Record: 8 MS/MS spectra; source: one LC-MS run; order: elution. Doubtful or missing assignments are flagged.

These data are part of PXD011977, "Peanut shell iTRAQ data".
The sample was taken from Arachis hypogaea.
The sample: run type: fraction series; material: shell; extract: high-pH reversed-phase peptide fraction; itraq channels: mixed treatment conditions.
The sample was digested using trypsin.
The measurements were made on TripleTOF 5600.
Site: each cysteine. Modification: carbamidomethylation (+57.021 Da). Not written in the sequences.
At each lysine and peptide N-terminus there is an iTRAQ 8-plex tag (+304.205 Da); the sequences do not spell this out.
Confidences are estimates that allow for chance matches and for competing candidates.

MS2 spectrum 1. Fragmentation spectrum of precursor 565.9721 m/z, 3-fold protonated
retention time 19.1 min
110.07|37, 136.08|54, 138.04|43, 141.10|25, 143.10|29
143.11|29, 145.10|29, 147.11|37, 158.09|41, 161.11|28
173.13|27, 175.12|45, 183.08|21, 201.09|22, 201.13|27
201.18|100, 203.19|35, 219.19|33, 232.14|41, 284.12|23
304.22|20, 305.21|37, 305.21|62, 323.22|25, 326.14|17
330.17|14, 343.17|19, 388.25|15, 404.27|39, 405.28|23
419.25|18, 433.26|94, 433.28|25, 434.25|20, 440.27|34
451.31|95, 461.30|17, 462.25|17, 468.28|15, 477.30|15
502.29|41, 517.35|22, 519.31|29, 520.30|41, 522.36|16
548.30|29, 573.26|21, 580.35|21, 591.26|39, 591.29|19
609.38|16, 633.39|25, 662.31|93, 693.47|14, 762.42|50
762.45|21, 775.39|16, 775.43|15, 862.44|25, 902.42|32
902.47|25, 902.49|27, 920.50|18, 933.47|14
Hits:
- QSLEASLAETEGR at M+1, probability 99%
Chemical formula: C63[13C]7H119N20[15N]O27
Monoisotopic mass: 1693.8789 Da
Protein: Keratin, type I cytoskeletal 10 (KRT10, P13645)
Location: 387-399
Annotation:
110.07|37 "n/a", 136.08|54 "n/a", 138.04|43 "n/a", 141.10|25 "n/a", 143.10|29 "n/a"
143.11|29 "n/a", 145.10|29 "n/a", 147.11|37 "n/a", 158.09|41 "y1-NH3", 161.11|28 "n/a"
173.13|27 "n/a", 175.12|45 "y1", 183.08|21 "n/a", 201.09|22 "n/a", 201.13|27 "n/a"
201.18|100 "n/a", 203.19|35 "n/a", 219.19|33 "n/a", 232.14|41 "y2", 284.12|23 "n/a"
304.22|20 "n/a", 305.21|37 "n/a", 305.21|62 "tag ion", 323.22|25 "n/a", 326.14|17 "n/a"
330.17|14 "int. SLE", 343.17|19 "y3-H2O", 388.25|15 "n/a", 404.27|39 "n/a", 405.28|23 "a1"
419.25|18 "n/a", 433.26|94 "n/a", 433.28|25 "n/a", 434.25|20 "n/a", 440.27|34 "n/a"
451.31|95 "n/a", 461.30|17 "n/a", 462.25|17 "n/a", 468.28|15 "n/a", 477.30|15 "n/a"
502.29|41 "b2-H2O", 517.35|22 "n/a", 519.31|29 "n/a", 520.30|41 "b2", 522.36|16 "n/a"
548.30|29 "n/a", 573.26|21 "y5-H2O", 580.35|21 "n/a", 591.26|39 "y5", 591.29|19 "n/a"
609.38|16 "n/a", 633.39|25 "b3", 662.31|93 "y6", 693.47|14 "n/a", 762.42|50 "b4"
762.45|21 "n/a", 775.39|16 "y7", 775.43|15 "n/a", 862.44|25 "y8", 902.42|32 "n/a"
902.47|25 "n/a", 902.49|27 "b6-H2O", 920.50|18 "b6", 933.47|14 "y9"

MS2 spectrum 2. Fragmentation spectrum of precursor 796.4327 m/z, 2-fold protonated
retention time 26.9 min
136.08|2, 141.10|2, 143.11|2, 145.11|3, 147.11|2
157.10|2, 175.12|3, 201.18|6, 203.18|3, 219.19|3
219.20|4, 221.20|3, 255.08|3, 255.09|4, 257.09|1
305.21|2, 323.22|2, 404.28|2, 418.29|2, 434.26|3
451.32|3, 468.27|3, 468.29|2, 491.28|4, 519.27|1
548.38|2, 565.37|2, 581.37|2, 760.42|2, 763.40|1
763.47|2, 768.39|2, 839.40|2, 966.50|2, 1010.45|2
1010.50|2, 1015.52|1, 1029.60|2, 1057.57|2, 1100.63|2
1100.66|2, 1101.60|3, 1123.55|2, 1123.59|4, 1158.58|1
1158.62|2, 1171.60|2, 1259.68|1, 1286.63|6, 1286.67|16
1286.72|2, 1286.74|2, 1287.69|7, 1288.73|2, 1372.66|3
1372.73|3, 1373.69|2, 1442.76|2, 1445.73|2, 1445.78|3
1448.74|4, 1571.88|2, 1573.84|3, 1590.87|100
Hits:
- YLFSAESVASGR at M+1, probability 50%
Annotation:
136.08|2 "immonium Y", 141.10|2 "n/a", 143.11|2 "n/a", 145.11|3 "n/a", 147.11|2 "n/a"
157.10|2 "n/a", 175.12|3 "n/a", 201.18|6 "n/a", 203.18|3 "n/a", 219.19|3 "n/a"
219.20|4 "n/a", 221.20|3 "n/a", 255.08|3 "n/a", 255.09|4 "n/a", 257.09|1 "n/a"
305.21|2 "n/a", 323.22|2 "n/a", 404.28|2 "n/a", 418.29|2 "n/a", 434.26|3 "n/a"
451.32|3 "n/a", 468.27|3 "n/a", 468.29|2 "b1", 491.28|4 "n/a", 519.27|1 "n/a"
548.38|2 "n/a", 565.37|2 "n/a", 581.37|2 "b2", 760.42|2 "n/a", 763.40|1 "n/a"
763.47|2 "n/a", 768.39|2 "n/a", 839.40|2 "n/a", 966.50|2 "n/a", 1010.45|2 "n/a"
1010.50|2 "y10", 1015.52|1 "n/a", 1029.60|2 "n/a", 1057.57|2 "n/a", 1100.63|2 "n/a"
1100.66|2 "n/a", 1101.60|3 "n/a", 1123.55|2 "n/a", 1123.59|4 "y11", 1158.58|1 "n/a"
1158.62|2 "n/a", 1171.60|2 "n/a", 1259.68|1 "n/a", 1286.63|6 "n/a", 1286.67|16 "n/a"
1286.72|2 "n/a", 1286.74|2 "n/a", 1287.69|7 "n/a", 1288.73|2 "n/a", 1372.66|3 "n/a"
1372.73|3 "n/a", 1373.69|2 "n/a", 1442.76|2 "n/a", 1445.73|2 "n/a", 1445.78|3 "n/a"
1448.74|4 "n/a", 1571.88|2 "n/a", 1573.84|3 "n/a", 1590.87|100 "p"

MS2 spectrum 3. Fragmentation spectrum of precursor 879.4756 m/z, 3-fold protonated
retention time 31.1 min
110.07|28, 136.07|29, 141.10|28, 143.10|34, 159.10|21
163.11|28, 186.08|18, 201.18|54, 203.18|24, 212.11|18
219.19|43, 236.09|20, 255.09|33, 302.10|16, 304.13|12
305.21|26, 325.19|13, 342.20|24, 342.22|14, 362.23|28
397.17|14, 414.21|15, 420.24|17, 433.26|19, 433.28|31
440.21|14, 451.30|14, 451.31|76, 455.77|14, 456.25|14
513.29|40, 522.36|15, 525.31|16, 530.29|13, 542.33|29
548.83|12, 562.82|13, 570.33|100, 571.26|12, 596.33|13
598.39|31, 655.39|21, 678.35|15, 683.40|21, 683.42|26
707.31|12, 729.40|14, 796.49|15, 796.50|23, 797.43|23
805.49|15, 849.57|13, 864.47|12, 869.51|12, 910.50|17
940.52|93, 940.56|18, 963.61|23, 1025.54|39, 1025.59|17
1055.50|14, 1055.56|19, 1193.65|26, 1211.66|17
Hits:
- GAHLINDVSAGQLDPNMFK at M+1, probability 95%
Chemical formula: C102[13C]14H187N31[15N]2O34S
Monoisotopic mass: 2634.4049 Da
Annotation:
110.07|28 "immonium H", 136.07|29 "n/a", 141.10|28 "n/a", 143.10|34 "n/a", 159.10|21 "n/a"
163.11|28 "n/a", 186.08|18 "n/a", 201.18|54 "n/a", 203.18|24 "n/a", 212.11|18 "n/a"
219.19|43 "n/a", 236.09|20 "n/a", 255.09|33 "n/a", 302.10|16 "n/a", 304.13|12 "n/a"
305.21|26 "tag ion", 325.19|13 "n/a", 342.20|24 "n/a", 342.22|14 "b4 2+", 362.23|28 "b1"
397.17|14 "n/a", 414.21|15 "n/a", 420.24|17 "n/a", 433.26|19 "n/a", 433.28|31 "b2"
440.21|14 "int. LDPN", 451.30|14 "n/a", 451.31|76 "y1", 455.77|14 "b6 2+", 456.25|14 "n/a"
513.29|40 "b7 2+", 522.36|15 "n/a", 525.31|16 "n/a", 530.29|13 "n/a", 542.33|29 "a3"
548.83|12 "n/a", 562.82|13 "b8 2+", 570.33|100 "b3", 571.26|12 "n/a", 596.33|13 "n/a"
598.39|31 "y2", 655.39|21 "n/a", 678.35|15 "n/a", 683.40|21 "n/a", 683.42|26 "b4"
707.31|12 "n/a", 729.40|14 "n/a", 796.49|15 "n/a", 796.50|23 "b5", 797.43|23 "y12-NH3 2+"
805.49|15 "n/a", 849.57|13 "n/a", 864.47|12 "n/a", 869.51|12 "n/a", 910.50|17 "n/a"
940.52|93 "y5", 940.56|18 "n/a", 963.61|23 "n/a", 1025.54|39 "n/a", 1025.59|17 "n/a"
1055.50|14 "n/a", 1055.56|19 "y6", 1193.65|26 "b9-H2O", 1211.66|17 "b9"

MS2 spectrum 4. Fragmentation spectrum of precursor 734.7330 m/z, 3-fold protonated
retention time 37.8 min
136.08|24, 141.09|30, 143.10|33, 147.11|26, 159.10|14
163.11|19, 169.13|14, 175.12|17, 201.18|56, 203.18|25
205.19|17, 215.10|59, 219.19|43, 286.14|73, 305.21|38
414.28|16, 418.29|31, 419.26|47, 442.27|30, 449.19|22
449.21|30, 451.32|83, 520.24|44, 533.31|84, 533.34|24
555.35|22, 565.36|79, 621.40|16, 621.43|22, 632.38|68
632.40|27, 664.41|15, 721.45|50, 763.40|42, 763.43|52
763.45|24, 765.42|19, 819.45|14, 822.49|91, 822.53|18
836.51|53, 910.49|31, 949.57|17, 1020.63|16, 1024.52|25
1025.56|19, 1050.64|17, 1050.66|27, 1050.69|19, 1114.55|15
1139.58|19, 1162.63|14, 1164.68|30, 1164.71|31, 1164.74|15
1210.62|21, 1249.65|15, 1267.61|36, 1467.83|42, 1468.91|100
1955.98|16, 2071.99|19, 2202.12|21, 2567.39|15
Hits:
- LDVMFNN[Deamidated]AGITGVNK, probability 70%
- LDVMFN[Deamidated]NAGITGVNK, probability 30%
Annotation (top candidate):
136.08|24 "n/a", 141.09|30 "n/a", 143.10|33 "n/a", 147.11|26 "n/a", 159.10|14 "n/a"
163.11|19 "n/a", 169.13|14 "n/a", 175.12|17 "n/a", 201.18|56 "n/a", 203.18|25 "n/a"
205.19|17 "n/a", 215.10|59 "n/a", 219.19|43 "n/a", 286.14|73 "n/a", 305.21|38 "n/a"
414.28|16 "n/a", 418.29|31 "b1", 419.26|47 "n/a", 442.27|30 "n/a", 449.19|22 "n/a"
449.21|30 "n/a", 451.32|83 "y1", 520.24|44 "n/a", 533.31|84 "b2", 533.34|24 "n/a"
555.35|22 "n/a", 565.36|79 "y2", 621.40|16 "n/a", 621.43|22 "n/a", 632.38|68 "n/a"
632.40|27 "b3", 664.41|15 "y3", 721.45|50 "y4", 763.40|42 "n/a", 763.43|52 "b4"
763.45|24 "n/a", 765.42|19 "n/a", 819.45|14 "n/a", 822.49|91 "y5", 822.53|18 "n/a"
836.51|53 "n/a", 910.49|31 "b5", 949.57|17 "n/a", 1020.63|16 "n/a", 1024.52|25 "n/a"
1025.56|19 "n/a", 1050.64|17 "n/a", 1050.66|27 "n/a", 1050.69|19 "n/a", 1114.55|15 "n/a"
1139.58|19 "b7", 1162.63|14 "n/a", 1164.68|30 "n/a", 1164.71|31 "n/a", 1164.74|15 "n/a"
1210.62|21 "b8", 1249.65|15 "n/a", 1267.61|36 "b9", 1467.83|42 "n/a", 1468.91|100 "n/a"
1955.98|16 "n/a", 2071.99|19 "n/a", 2202.12|21 "n/a", 2567.39|15 "n/a"

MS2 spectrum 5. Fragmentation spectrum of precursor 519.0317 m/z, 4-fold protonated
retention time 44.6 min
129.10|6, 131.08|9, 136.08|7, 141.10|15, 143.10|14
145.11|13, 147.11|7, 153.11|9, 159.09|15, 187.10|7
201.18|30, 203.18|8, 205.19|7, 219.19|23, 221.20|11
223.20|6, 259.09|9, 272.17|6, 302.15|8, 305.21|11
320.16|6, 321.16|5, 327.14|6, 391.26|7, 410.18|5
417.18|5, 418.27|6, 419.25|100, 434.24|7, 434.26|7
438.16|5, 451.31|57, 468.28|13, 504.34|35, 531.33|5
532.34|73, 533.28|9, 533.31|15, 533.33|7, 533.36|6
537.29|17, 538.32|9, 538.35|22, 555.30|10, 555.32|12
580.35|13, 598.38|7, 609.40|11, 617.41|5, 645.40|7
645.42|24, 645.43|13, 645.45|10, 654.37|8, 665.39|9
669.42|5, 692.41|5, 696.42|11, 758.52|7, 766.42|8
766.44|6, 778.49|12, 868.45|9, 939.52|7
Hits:
- YSVVDAFTESAFK at M+1, probability 99%
Chemical formula: C82[13C]14H146N20[15N]2O28
Monoisotopic mass: 2071.1087 Da
Annotation:
129.10|6 "n/a", 131.08|9 "n/a", 136.08|7 "immonium Y", 141.10|15 "n/a", 143.10|14 "n/a"
145.11|13 "n/a", 147.11|7 "n/a", 153.11|9 "n/a", 159.09|15 "n/a", 187.10|7 "n/a"
201.18|30 "n/a", 203.18|8 "n/a", 205.19|7 "n/a", 219.19|23 "n/a", 221.20|11 "n/a"
223.20|6 "n/a", 259.09|9 "n/a", 272.17|6 "n/a", 302.15|8 "n/a", 305.21|11 "tag ion"
320.16|6 "n/a", 321.16|5 "n/a", 327.14|6 "n/a", 391.26|7 "n/a", 410.18|5 "n/a"
417.18|5 "n/a", 418.27|6 "n/a", 419.25|100 "n/a", 434.24|7 "y5-H2O 2+", 434.26|7 "n/a"
438.16|5 "n/a", 451.31|57 "y1", 468.28|13 "b1", 504.34|35 "n/a", 531.33|5 "n/a"
532.34|73 "n/a", 533.28|9 "n/a", 533.31|15 "n/a", 533.33|7 "n/a", 533.36|6 "n/a"
537.29|17 "b2-H2O", 538.32|9 "n/a", 538.35|22 "n/a", 555.30|10 "n/a", 555.32|12 "b2"
580.35|13 "n/a", 598.38|7 "y2", 609.40|11 "n/a", 617.41|5 "n/a", 645.40|7 "n/a"
645.42|24 "n/a", 645.43|13 "n/a", 645.45|10 "n/a", 654.37|8 "b3", 665.39|9 "n/a"
669.42|5 "y3", 692.41|5 "n/a", 696.42|11 "n/a", 758.52|7 "n/a", 766.42|8 "n/a"
766.44|6 "n/a", 778.49|12 "n/a", 868.45|9 "n/a", 939.52|7 "b6"

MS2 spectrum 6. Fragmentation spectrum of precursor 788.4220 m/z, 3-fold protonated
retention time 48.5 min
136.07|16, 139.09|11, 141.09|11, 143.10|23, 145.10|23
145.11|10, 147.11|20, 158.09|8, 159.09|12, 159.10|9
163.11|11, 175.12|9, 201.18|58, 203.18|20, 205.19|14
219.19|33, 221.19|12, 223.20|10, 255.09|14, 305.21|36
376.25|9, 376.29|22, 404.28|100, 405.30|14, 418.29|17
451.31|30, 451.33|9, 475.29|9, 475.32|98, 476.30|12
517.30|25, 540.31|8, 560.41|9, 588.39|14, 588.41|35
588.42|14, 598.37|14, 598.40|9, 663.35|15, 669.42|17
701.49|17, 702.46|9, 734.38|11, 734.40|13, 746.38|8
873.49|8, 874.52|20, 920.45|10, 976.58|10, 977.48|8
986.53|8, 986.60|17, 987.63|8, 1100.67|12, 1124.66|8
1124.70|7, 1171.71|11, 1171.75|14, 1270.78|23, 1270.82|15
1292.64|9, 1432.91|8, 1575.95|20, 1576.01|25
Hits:
- AATDAWGTVDVLINN[Deamidated]AGITR, probability 55%
- AATDAWGTVDVLIN[Deamidated]NAGITR, probability 15%
Annotation (top candidate):
136.07|16 "n/a", 139.09|11 "n/a", 141.09|11 "n/a", 143.10|23 "n/a", 145.10|23 "n/a"
145.11|10 "n/a", 147.11|20 "n/a", 158.09|8 "y1-NH3", 159.09|12 "immonium W", 159.10|9 "n/a"
163.11|11 "n/a", 175.12|9 "y1", 201.18|58 "n/a", 203.18|20 "n/a", 205.19|14 "n/a"
219.19|33 "n/a", 221.19|12 "n/a", 223.20|10 "n/a", 255.09|14 "n/a", 305.21|36 "tag ion"
376.25|9 "b1", 376.29|22 "n/a", 404.28|100 "n/a", 405.30|14 "n/a", 418.29|17 "n/a"
451.31|30 "n/a", 451.33|9 "n/a", 475.29|9 "n/a", 475.32|98 "n/a", 476.30|12 "n/a"
517.30|25 "y5", 540.31|8 "n/a", 560.41|9 "n/a", 588.39|14 "n/a", 588.41|35 "n/a"
588.42|14 "n/a", 598.37|14 "n/a", 598.40|9 "n/a", 663.35|15 "b4", 669.42|17 "n/a"
701.49|17 "n/a", 702.46|9 "n/a", 734.38|11 "n/a", 734.40|13 "b5", 746.38|8 "y7"
873.49|8 "n/a", 874.52|20 "n/a", 920.45|10 "n/a", 976.58|10 "n/a", 977.48|8 "b7"
986.53|8 "n/a", 986.60|17 "n/a", 987.63|8 "n/a", 1100.67|12 "n/a", 1124.66|8 "n/a"
1124.70|7 "n/a", 1171.71|11 "n/a", 1171.75|14 "n/a", 1270.78|23 "n/a", 1270.82|15 "n/a"
1292.64|9 "b10", 1432.91|8 "n/a", 1575.95|20 "n/a", 1576.01|25 "n/a"

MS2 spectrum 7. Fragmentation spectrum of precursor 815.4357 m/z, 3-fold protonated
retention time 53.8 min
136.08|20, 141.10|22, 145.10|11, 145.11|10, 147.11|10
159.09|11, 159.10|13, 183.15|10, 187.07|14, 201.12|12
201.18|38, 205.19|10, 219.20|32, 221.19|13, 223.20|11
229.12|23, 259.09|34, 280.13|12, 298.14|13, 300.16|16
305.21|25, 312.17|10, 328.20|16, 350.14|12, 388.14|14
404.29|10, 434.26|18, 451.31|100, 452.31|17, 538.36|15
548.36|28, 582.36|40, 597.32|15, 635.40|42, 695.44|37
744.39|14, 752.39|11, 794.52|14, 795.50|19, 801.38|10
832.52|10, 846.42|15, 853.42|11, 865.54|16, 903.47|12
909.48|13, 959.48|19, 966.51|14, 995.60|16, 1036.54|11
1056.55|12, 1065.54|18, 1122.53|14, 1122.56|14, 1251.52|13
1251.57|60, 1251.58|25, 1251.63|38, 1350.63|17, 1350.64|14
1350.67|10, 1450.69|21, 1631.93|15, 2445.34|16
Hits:
- EYFGTYGEVVEAVIMK at M+1, probability 98%
Chemical formula: C99[13C]14H175N23[15N]2O32S
Monoisotopic mass: 2442.2966 Da
Annotation:
136.08|20 "immonium Y", 141.10|22 "n/a", 145.10|11 "n/a", 145.11|10 "n/a", 147.11|10 "n/a"
159.09|11 "n/a", 159.10|13 "n/a", 183.15|10 "n/a", 187.07|14 "n/a", 201.12|12 "n/a"
201.18|38 "n/a", 205.19|10 "n/a", 219.20|32 "n/a", 221.19|13 "n/a", 223.20|11 "n/a"
229.12|23 "n/a", 259.09|34 "n/a", 280.13|12 "n/a", 298.14|13 "n/a", 300.16|16 "int. VEA"
305.21|25 "tag ion", 312.17|10 "n/a", 328.20|16 "n/a", 350.14|12 "int. YGE", 388.14|14 "n/a"
404.29|10 "n/a", 434.26|18 "b1", 451.31|100 "y1", 452.31|17 "n/a", 538.36|15 "n/a"
548.36|28 "n/a", 582.36|40 "y2", 597.32|15 "b2", 635.40|42 "n/a", 695.44|37 "y3"
744.39|14 "b3", 752.39|11 "n/a", 794.52|14 "y4", 795.50|19 "n/a", 801.38|10 "n/a"
832.52|10 "n/a", 846.42|15 "n/a", 853.42|11 "n/a", 865.54|16 "y5", 903.47|12 "n/a"
909.48|13 "n/a", 959.48|19 "n/a", 966.51|14 "n/a", 995.60|16 "n/a", 1036.54|11 "n/a"
1056.55|12 "n/a", 1065.54|18 "n/a", 1122.53|14 "b7", 1122.56|14 "n/a", 1251.52|13 "n/a"
1251.57|60 "n/a", 1251.58|25 "b8", 1251.63|38 "n/a", 1350.63|17 "n/a", 1350.64|14 "b9"
1350.67|10 "n/a", 1450.69|21 "n/a", 1631.93|15 "n/a", 2445.34|16 "n/a"

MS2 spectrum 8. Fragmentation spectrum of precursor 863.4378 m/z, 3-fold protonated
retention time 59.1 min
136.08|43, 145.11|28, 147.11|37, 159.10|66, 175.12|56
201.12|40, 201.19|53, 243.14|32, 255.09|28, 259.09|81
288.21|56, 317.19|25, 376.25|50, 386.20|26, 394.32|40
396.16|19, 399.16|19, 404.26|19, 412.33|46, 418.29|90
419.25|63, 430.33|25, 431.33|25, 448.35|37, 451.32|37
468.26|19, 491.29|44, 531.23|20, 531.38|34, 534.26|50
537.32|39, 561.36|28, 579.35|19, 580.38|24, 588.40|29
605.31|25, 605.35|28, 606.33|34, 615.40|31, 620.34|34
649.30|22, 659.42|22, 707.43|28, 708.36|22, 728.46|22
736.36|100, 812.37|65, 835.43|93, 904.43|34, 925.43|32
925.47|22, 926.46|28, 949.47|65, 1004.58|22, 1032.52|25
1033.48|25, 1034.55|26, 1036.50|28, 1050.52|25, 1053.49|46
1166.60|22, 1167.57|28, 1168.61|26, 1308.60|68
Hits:
- AN[Deamidated]NMVNTEEILQLYDDLMR at M+1, probability 80%
- ANN[Deamidated]MVNTEEILQLYDDLMR at M+1, probability 10%
Annotation (top candidate):
136.08|43 "immonium Y", 145.11|28 "n/a", 147.11|37 "n/a", 159.10|66 "n/a", 175.12|56 "y1"
201.12|40 "n/a", 201.19|53 "n/a", 243.14|32 "n/a", 255.09|28 "n/a", 259.09|81 "n/a"
288.21|56 "n/a", 317.19|25 "n/a", 376.25|50 "b1", 386.20|26 "n/a", 394.32|40 "n/a"
396.16|19 "n/a", 399.16|19 "n/a", 404.26|19 "n/a", 412.33|46 "n/a", 418.29|90 "n/a"
419.25|63 "y3", 430.33|25 "n/a", 431.33|25 "n/a", 448.35|37 "n/a", 451.32|37 "n/a"
468.26|19 "n/a", 491.29|44 "b2", 531.23|20 "n/a", 531.38|34 "n/a", 534.26|50 "y4"
537.32|39 "n/a", 561.36|28 "n/a", 579.35|19 "n/a", 580.38|24 "n/a", 588.40|29 "n/a"
605.31|25 "b3", 605.35|28 "n/a", 606.33|34 "n/a", 615.40|31 "n/a", 620.34|34 "n/a"
649.30|22 "y5", 659.42|22 "n/a", 707.43|28 "n/a", 708.36|22 "a4", 728.46|22 "n/a"
736.36|100 "b4", 812.37|65 "y6", 835.43|93 "b5", 904.43|34 "n/a", 925.43|32 "y7"
925.47|22 "n/a", 926.46|28 "y15 2+", 949.47|65 "b6", 1004.58|22 "n/a", 1032.52|25 "b7-H2O"
1033.48|25 "b7-NH3", 1034.55|26 "n/a", 1036.50|28 "n/a", 1050.52|25 "b7", 1053.49|46 "y8"
1166.60|22 "y9", 1167.57|28 "n/a", 1168.61|26 "n/a", 1308.60|68 "b9"